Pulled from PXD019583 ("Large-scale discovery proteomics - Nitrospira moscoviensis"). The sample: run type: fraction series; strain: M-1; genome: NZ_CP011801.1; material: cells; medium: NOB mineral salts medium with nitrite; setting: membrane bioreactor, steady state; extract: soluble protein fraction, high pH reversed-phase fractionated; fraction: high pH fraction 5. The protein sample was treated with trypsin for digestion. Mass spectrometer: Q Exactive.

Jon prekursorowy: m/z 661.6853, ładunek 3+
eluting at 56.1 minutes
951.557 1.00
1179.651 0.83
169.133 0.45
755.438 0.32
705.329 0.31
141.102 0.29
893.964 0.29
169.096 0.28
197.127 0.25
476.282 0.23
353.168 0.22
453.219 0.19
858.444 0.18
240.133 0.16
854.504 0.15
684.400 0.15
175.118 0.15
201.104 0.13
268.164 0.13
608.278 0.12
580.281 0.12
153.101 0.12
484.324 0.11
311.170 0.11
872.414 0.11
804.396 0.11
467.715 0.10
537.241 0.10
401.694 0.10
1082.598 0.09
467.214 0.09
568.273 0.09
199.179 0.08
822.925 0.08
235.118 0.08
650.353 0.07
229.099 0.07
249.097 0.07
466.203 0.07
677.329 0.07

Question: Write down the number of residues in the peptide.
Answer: A total of 19 residues.

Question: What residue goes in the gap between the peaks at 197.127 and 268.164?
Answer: Gap: 71.037 | Match: alanine (A) | Residue mass: 71.037

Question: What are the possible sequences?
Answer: VPAAAEQHPMPVAAEVLRP 99%

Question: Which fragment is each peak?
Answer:
141.102,internal-PA-CO
169.096,internal-PA
169.133,a2
197.127,b2
201.104,internal-PM-CO
229.099,internal-PM
235.118,internal-HP
240.133,internal-PAA
268.164,b3
311.170,internal-PAAA
466.203,internal-AEQH
476.282,y9^2+
484.324,y4
568.273,internal-PAAAEQ
677.329,b14-NH3^2+
684.400,y6
755.438,y7
804.396,b8
822.925,y15^2+
854.504,y8
858.444,y16^2+
893.964,y17^2+
951.557,y9
1082.598,y10
1179.651,y11